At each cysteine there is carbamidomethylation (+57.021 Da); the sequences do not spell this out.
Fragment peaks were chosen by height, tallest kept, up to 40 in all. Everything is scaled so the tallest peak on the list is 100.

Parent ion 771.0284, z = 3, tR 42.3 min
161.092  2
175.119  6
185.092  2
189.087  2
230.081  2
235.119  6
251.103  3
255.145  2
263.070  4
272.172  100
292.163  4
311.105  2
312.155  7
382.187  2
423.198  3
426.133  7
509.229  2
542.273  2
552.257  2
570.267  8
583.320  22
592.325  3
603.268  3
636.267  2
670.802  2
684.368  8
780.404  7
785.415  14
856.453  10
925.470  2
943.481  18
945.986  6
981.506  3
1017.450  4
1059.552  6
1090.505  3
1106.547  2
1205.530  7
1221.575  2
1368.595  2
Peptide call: STPHFPIYM[Oxidation]DYSATTPVDPR
Assignment confidence: 99%
Alternative assignments: none in contention
Mods: oxidation on M9
Backbone bonds with an ion: 13 of 19
From protein: Cysteine desulfurase IscS (iscS, Q0KCH2)
Protein positions: 2-21
Species: Cupriavidus necator
Neutral mass: 2310.063 Da
Ions assigned: {"161.092": "a2+", "175.119": "y1+", "189.087": "b2+", "235.119": "int. PH", "251.103": "int. YS", "255.145": "y2-NH3+", "263.070": "int. M[Oxidation]D", "272.172": "y2+", "292.163": "y5++", "311.105": "int. YM[Oxidation]", "312.155": "int. PVD", "382.187": "int. PHF", "423.198": "b4+", "426.133": "int. YM[Oxidation]D", "542.273": "a5+", "552.257": "b5-H2O+", "570.267": "b5+", "583.320": "y5+", "592.325": "int. PHFPI", "603.268": "b10++", "636.267": "int. PIYM[Oxidation]D", "684.368": "y6+", "780.404": "b7+", "785.415": "y7+", "856.453": "y8+", "1090.505": "b9+", "1106.547": "y10+", "1205.530": "b10+", "1221.575": "y11+", "1368.595": "b11+"}

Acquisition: The sample comes from Cupriavidus necator H16. The proteins underwent trypsin digestion. Measured on Q Exactive HF (HCD).